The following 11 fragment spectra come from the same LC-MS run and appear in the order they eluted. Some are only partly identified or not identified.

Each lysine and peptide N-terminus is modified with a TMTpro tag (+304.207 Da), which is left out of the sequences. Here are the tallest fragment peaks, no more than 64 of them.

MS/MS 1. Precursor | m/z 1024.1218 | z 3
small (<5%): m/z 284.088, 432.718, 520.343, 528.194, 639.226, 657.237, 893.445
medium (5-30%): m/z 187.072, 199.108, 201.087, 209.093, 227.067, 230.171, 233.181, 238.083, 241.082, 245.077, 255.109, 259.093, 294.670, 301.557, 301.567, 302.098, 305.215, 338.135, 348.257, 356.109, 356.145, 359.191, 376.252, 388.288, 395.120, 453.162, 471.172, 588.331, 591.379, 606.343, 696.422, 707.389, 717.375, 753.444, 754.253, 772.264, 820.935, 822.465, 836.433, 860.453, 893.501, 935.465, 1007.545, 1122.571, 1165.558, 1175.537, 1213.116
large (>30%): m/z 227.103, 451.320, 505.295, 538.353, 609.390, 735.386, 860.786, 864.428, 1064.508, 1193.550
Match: AETEEAEEPEEDGEDNAS[+79.9663]GSASK at M+1, probability 90%
Peak annotations: 451.320: y1; 538.353: y2; 609.390: y3; 696.422: y4; 753.444: y5; 376.252: b1; 505.295: b2; 606.343: b3; 735.386: b4; 864.428: b5; 935.465: b6; 1064.508: b7; 1193.550: b8; 520.343: y2-H2O; 591.379: y3-H2O; 822.465: y6-H3PO4; 893.501: y7-H3PO4; 1007.545: y8-H3PO4; 1122.571: y9-H3PO4; 588.331: b3-H2O; 717.375: b4-H2O; 1175.537: b8-H2O; 348.257: a1; 707.389: a4; 836.433: a5; 1165.558: a8; 187.072: internal-GE; 199.108: internal-EP-CO; 201.087: internal-EA; 209.093: internal-EP-H2O; 227.067: internal-ED-H2O; 227.103: internal-EP; 241.082: internal-EE-H2O; 245.077: internal-ED; 259.093: internal-EE; 284.088: internal-EDG-H2O; 302.098: internal-EDG; 338.135: internal-EEP-H2O; 356.145: internal-EEP; 471.172: internal-PEED; 528.194: internal-PEEDG; 657.237: internal-PEEDGE; 305.215: tag ion

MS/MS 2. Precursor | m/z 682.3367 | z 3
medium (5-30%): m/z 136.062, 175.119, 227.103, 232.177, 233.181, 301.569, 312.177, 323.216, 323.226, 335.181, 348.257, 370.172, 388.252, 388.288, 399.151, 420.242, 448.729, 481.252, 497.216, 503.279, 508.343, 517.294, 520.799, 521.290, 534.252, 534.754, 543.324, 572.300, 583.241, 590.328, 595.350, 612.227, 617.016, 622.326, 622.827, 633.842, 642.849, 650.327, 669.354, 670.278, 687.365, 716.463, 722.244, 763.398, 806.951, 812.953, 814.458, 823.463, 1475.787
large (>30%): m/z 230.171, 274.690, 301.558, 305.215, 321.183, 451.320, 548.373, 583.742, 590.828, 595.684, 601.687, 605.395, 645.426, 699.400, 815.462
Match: DM[+15.9949]S[+79.9663]PPEGDVAPPK at M+1, probability 40%
Peak annotations: 451.320: y1; 548.373: y2; 274.690: y2 2+; 645.426: y3; 323.216: y3 2+; 716.463: y4; 420.242: b1; 503.279: b2-CH4SO; 670.278: b3-CH4SO; 399.151: internal-PEGD; 305.215: tag ion

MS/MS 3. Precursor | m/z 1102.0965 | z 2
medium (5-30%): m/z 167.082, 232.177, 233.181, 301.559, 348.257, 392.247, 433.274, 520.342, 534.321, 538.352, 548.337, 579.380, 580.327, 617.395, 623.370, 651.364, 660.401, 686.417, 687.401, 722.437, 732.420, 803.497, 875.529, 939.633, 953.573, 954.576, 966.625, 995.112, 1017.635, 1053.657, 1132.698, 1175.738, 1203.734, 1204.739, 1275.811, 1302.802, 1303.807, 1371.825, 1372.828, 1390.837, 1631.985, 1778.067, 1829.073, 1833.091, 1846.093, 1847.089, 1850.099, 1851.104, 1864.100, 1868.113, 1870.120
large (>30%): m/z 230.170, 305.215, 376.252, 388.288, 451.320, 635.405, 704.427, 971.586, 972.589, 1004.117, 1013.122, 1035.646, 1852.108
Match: AGTKS[+79.9663]PAVS[+79.9663]PSK at M+1, probability 80%
Peak annotations: 451.320: y1; 538.352: y2; 635.405: y3; 376.252: b1; 433.274: b2; 534.321: b3; 966.625: b4; 651.364: b7 2+; 520.342: y2-H2O; 617.395: y3-H2O; 704.427: y4-H3PO4; 803.497: y5-H3PO4; 971.586: y7-H3PO4; 1035.646: b5-H3PO4; 1132.698: b6-H3PO4; 1203.734: b7-H3PO4; 1302.802: b8-H3PO4; 348.257: a1; 305.215: tag ion; 972.589: y7-H3PO4 M+1; 1204.739: b7-H3PO4 M+1; 1303.807: b8-H3PO4 M+1

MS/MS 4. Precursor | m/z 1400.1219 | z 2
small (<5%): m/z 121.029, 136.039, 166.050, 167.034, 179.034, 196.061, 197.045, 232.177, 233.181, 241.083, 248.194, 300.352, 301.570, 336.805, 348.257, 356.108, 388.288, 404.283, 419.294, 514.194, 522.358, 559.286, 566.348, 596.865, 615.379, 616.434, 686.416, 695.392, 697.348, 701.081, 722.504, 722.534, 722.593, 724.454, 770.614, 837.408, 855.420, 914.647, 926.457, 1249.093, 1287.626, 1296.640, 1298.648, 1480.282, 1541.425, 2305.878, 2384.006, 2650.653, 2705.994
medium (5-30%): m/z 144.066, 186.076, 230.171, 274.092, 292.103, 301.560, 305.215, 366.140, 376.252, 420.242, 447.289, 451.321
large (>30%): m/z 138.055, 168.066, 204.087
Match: DYNASASTIS[+79.9663]PPSS[+79.9663]MEEDK at M+2, probability 30% or DYNASASTIS[+79.9663]PPS[+79.9663]SMEEDK at M+2, probability 20% or DYNASAS[+79.9663]TISPPSS[+79.9663]MEEDK at M+2, probability 10% or DYNASAS[+79.9663]TISPPS[+79.9663]SMEEDK at M+2, probability 10%
The site of the modification is ambiguous.
Peak annotations under the best match: 451.321: y1; 566.348: y2; 695.392: y3; 420.242: b1; 697.348: b3; 855.420: b5; 926.457: b6; 837.408: b5-H2O; 1296.640: b10-H3PO4; 305.215: tag ion

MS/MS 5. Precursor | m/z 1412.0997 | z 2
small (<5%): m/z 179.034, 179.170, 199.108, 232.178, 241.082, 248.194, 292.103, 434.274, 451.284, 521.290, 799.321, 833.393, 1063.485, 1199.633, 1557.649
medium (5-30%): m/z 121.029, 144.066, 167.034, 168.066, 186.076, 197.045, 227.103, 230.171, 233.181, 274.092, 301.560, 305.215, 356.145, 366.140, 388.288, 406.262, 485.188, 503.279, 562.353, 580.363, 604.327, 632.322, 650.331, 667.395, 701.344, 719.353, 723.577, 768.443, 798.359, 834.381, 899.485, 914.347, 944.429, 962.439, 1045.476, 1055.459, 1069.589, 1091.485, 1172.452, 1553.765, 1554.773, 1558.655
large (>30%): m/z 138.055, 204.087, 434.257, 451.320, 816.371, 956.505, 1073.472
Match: ES[+79.9663]ES[+79.9663]DQEPEEEIGMTSEK at M+1, probability 90%
Peak annotations: 451.320: y1; 580.363: y2; 667.395: y3; 768.443: y4; 899.485: y5; 956.505: y6; 1069.589: y7; 1553.765: y11; 434.257: b1; 562.353: y2-H2O; 833.393: y12-NH3 2+; 503.279: b2-H3PO4; 632.322: b3-H3PO4; 799.321: b4-H3PO4; 914.347: b5-H3PO4; 406.262: a1; 356.145: internal-EPE; 485.188: internal-EPEE; 305.215: tag ion; 1554.773: y11 M+1

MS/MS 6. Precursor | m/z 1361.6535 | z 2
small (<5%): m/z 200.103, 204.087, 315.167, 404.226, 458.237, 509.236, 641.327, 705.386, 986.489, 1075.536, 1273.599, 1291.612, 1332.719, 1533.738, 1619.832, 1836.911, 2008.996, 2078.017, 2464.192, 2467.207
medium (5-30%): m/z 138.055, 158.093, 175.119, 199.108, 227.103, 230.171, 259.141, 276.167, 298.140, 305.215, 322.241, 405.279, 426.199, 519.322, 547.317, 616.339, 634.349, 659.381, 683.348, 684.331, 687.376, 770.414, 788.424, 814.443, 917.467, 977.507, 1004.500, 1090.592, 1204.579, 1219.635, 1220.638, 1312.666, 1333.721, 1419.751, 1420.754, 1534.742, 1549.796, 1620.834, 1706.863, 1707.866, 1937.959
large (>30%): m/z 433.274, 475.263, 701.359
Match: QNSAT[+79.9663]ESAESIEIYIPEAQTR at M+1, probability 98%
Peak annotations: 175.119: y1; 276.167: y2; 404.226: y3; 475.263: y4; 701.359: y6; 814.443: y7; 977.507: y8; 1090.592: y9; 1219.635: y10; 1332.719: y11; 1419.751: y12; 1619.832: y14; 1706.863: y15; 433.274: b1; 547.317: b2; 634.349: b3; 705.386: b4; 158.093: y1-NH3; 259.141: y2-NH3; 458.237: y4-NH3; 683.348: y6-H2O; 684.331: y6-NH3; 616.339: b3-H2O; 687.376: b4-H2O; 788.424: b5-H3PO4; 917.467: b6-H3PO4; 1004.500: b7-H3PO4; 1075.536: b8-H3PO4; 1204.579: b9-H3PO4; 1291.612: b10-H3PO4; 1533.738: b12-H3PO4; 405.279: a1; 519.322: a2; 199.108: internal-PE-CO; 200.103: internal-AQ; 227.103: internal-PE; 298.140: internal-PEA; 426.199: internal-PEAQ; 305.215: tag ion; 1220.638: y10 M+1; 1333.721: y11 M+1; 1420.754: y12 M+1; 1534.742: b12-H3PO4 M+1; 1620.834: y14 M+1; 1707.866: y15 M+1

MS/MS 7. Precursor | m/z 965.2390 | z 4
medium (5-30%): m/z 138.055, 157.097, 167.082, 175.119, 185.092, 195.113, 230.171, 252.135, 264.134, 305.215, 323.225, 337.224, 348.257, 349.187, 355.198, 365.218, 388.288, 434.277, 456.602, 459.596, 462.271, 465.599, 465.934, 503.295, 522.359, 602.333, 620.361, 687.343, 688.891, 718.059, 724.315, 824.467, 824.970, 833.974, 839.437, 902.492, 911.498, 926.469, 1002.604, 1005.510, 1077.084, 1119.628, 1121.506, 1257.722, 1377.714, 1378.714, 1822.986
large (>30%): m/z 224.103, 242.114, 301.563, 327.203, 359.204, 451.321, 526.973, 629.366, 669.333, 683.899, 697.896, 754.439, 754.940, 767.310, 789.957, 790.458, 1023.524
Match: RLNNLSPASHLAS[+79.9663]SSPPPGLPSGLPSGLPSGS[+79.9663]PSR at M+2, probability 40% or RLNNLSPASHLASSS[+79.9663]PPPGLPSGLPSGLPSGS[+79.9663]PSR at M+2, probability 35% or RLNNLSPASHLASS[+79.9663]SPPPGLPSGLPSGLPSGS[+79.9663]PSR at M+2, probability 10%
The site of the modification is ambiguous.
Peak annotations under the best match: 175.119: y1; 359.204: y3; 767.310: y7; 1121.506: y11; 1002.604: b6; 1257.722: b9; 629.366: b9 2+; 697.896: b10 2+; 465.599: b10 3+; 754.439: b11 2+; 503.295: b11 3+; 789.957: b12 2+; 526.973: b12 3+; 669.333: y7-H3PO4; 839.437: y9-H3PO4; 926.469: y10-H3PO4; 1023.524: y11-H3PO4; 1377.714: y15-H3PO4; 620.361: b9-H2O 2+; 688.891: b10-H2O 2+; 824.467: b13-H3PO4 2+; 911.498: b15-H3PO4 2+; 224.103: internal-PSG-H2O; 242.114: internal-PSG; 252.135: internal-PPG; 349.187: internal-PPPG; 355.198: internal-GLPS; 365.218: internal-PPGL; 462.271: internal-PPPGL; 305.215: tag ion; 465.934: b10 3+ M+1; 754.940: b11 2+ M+1; 790.458: b12 2+ M+1; 824.970: b13-H3PO4 2+ M+1; 1378.714: y15-H3PO4 M+1

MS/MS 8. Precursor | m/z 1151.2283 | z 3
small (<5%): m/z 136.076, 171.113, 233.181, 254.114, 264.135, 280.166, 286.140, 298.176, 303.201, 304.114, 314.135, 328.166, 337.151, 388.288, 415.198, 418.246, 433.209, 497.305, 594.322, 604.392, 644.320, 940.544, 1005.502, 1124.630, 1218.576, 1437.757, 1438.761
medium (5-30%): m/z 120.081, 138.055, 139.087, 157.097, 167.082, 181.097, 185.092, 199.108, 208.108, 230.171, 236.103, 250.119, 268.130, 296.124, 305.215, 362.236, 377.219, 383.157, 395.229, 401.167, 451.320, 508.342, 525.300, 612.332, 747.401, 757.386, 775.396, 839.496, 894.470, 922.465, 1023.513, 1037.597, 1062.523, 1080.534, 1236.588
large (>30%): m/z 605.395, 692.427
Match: GYSYFTGSS[+79.9663]PPLSPSTPSESPTFSPGK at M+1, probability 60% or GYSYFTGSSPPLS[+79.9663]PSTPSESPTFSPGK at M+1, probability 15% or GYSYFTGS[+79.9663]SPPLSPSTPSESPTFSPGK at M+1, probability 10% or GYSYFTGSSPPLSPST[+79.9663]PSESPTFSPGK at M+1, probability 10%
The site of the modification is ambiguous.
Peak annotations under the best match: 451.320: y1; 508.342: y2; 605.395: y3; 303.201: y3 2+; 692.427: y4; 839.496: y5; 940.544: y6; 1037.597: y7; 1124.630: y8; 1437.757: y11; 362.236: b1; 525.300: b2; 612.332: b3; 775.396: b4; 922.465: b5; 1023.513: b6; 1080.534: b7; 594.322: b3-H2O; 757.386: b4-H2O; 1005.502: b6-H2O; 1062.523: b7-H2O; 1236.588: b9-H3PO4; 497.305: a2; 747.401: a4; 894.470: a5; 157.097: internal-SP-CO; 167.082: internal-SP-H2O; 171.113: internal-TP-CO; 181.097: internal-TP-H2O; 185.092: internal-SP; 199.108: internal-TP; 268.130: internal-PST-H2O; 280.166: internal-PLS-H2O; 286.140: internal-PST; 296.124: internal-PSE-H2O; 298.176: internal-PLS; 304.114: internal-SES; 314.135: internal-PSE; 395.229: internal-PPLS; 401.167: internal-PSES; 433.209: internal-SPTF; 120.081: imm(F); 136.076: imm(Y); 305.215: tag ion; 1438.761: y11 M+1

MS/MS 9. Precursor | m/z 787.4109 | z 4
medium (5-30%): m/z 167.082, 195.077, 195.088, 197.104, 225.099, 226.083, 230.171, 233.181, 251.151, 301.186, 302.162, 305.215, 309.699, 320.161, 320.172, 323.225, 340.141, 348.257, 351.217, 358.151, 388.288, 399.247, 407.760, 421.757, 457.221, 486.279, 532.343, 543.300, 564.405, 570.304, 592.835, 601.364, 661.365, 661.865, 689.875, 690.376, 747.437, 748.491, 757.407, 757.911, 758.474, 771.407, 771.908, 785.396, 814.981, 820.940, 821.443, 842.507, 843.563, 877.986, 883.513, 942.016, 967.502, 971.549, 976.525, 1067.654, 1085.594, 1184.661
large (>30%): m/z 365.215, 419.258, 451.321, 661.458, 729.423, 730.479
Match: NLS[+79.9663]QIENVHGYVLQSHIS[+79.9663]PLK at M+2, probability 95%
Peak annotations: 451.321: y1; 564.405: y2; 661.458: y3; 419.258: b1; 532.343: b2; 730.479: y4-H3PO4; 843.563: y5-H3PO4; 1067.654: y7-H3PO4; 601.364: b3-H3PO4; 729.423: b4-H3PO4; 842.507: b5-H3PO4; 971.549: b6-H3PO4; 1085.594: b7-H3PO4; 1184.661: b8-H3PO4; 661.365: b9-H3PO4 2+; 689.875: b10-H3PO4 2+; 771.407: b11-H3PO4 2+; 820.940: b12-H3PO4 2+; 195.088: internal-HG; 197.104: internal-SH-CO; 225.099: internal-SH; 251.151: internal-HI; 320.161: internal-GYV; 358.151: internal-HGY; 457.221: internal-VHGY; 305.215: tag ion; 661.865: b9-H3PO4 2+ M+1; 690.376: b10-H3PO4 2+ M+1; 771.908: b11-H3PO4 2+ M+1; 821.443: b12-H3PO4 2+ M+1

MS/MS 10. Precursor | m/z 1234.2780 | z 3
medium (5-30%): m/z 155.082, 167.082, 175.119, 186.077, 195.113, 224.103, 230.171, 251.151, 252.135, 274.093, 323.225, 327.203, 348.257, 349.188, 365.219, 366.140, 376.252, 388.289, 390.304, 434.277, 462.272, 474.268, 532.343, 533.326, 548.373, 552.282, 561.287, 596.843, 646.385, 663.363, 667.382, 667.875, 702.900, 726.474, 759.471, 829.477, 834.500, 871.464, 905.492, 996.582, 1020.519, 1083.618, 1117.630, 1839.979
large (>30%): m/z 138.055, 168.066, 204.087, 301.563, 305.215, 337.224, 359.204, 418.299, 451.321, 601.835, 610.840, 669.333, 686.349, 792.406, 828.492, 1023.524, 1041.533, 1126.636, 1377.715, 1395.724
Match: LNNLSPAS[+79.9663]HLASSSPPPGLPSGLPSGLPSGS[+79.9663]PSR at M+1, probability 45% or LNNLS[+79.9663]PASHLASSSPPPGLPSGLPSGLPSGS[+79.9663]PSR at M+1, probability 15% or LNNLS[+79.9663]PASHLASSS[+79.9663]PPPGLPSGLPSGLPSGSPSR at M+1, probability 10% or LNNLSPAS[+79.9663]HLASSSPPPGLPSGLPSGLPS[+79.9663]GSPSR at M+1, probability 5%
The site of the modification is ambiguous.
Peak annotations under the best match: 175.119: y1; 359.204: y3; 418.299: b1; 532.343: b2; 646.385: b3; 759.471: b4; 669.333: y7-H3PO4; 1023.524: y11-H3PO4; 1377.715: y15-H3PO4; 871.464: y19-H3PO4 2+; 828.492: b5-H2O; 829.477: b5-NH3; 996.582: b7-H2O; 1083.618: b8-H3PO4; 610.840: b9-H3PO4 2+; 667.382: b10-H3PO4 2+; 702.900: b11-H3PO4 2+; 390.304: a1; 252.135: internal-PPG; 349.188: internal-PPPG; 365.219: internal-PPGL; 462.272: internal-PPPGL; 305.215: tag ion

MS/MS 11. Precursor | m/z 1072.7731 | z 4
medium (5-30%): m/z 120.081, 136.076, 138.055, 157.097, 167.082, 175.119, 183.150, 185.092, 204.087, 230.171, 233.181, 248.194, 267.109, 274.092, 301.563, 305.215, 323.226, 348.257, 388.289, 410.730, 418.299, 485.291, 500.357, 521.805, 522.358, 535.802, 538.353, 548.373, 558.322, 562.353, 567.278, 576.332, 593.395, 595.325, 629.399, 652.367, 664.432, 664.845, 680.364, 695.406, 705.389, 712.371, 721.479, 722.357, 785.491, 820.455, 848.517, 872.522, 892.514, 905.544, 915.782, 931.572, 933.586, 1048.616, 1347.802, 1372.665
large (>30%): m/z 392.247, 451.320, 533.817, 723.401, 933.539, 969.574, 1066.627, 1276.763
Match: SPSFPIHEEDEEKLS[+79.9663]EDS[+79.9663]DAPLPPSGVELVLR at M+1, probability 99%
Peak annotations: 175.119: y1; 500.357: y4; 629.399: y5; 785.491: y7; 872.522: y8; 969.574: y9; 485.291: y9 2+; 1066.627: y10; 533.817: y10 2+; 1276.763: y12; 1347.802: y13; 392.247: b1; 576.332: b3; 723.401: b4; 820.455: b5; 933.539: b6; 535.802: b7 2+; 664.845: b9 2+; 722.357: b10 2+; 1048.616: y10-H2O; 558.322: b3-H2O; 705.389: b4-H2O; 695.406: a4; 905.544: a6; 157.097: internal-GV; 167.082: internal-PS-H2O; 185.092: internal-PS; 267.109: internal-HE; 562.353: internal-EK; 567.278: internal-PPSGVE; 120.081: imm(F); 305.215: tag ion

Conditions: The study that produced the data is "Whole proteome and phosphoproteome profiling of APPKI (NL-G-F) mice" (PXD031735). organism=Mus musculus. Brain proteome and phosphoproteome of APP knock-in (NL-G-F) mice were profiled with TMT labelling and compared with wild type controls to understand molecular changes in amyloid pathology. The sample: material: brain. The protease used was trypsin. The mass spectrometer used was Q Exactive HF, with HCD as the fragmentation method.